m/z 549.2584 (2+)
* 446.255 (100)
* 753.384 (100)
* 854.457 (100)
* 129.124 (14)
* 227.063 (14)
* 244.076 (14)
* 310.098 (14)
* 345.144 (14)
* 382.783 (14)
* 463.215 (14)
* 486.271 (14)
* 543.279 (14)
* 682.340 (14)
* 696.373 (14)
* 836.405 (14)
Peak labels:
ion	m/z
y4	446.26
y6	696.37
y7	753.38
y8	854.46
b3	345.14
y8-H2O	836.41
b2-NH3	227.06
ID: DQTGSYLGEK
Match confidence: 90%
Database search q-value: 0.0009 | Residues whose order the peaks leave open: D1-Q2, S5-Y6, L7-K10

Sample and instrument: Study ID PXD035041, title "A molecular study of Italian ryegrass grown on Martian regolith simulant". The sample comes from Lolium multiflorum. The sample: material: root. Protein cleavage by trypsin. The peptides were measured on TripleTOF 6600.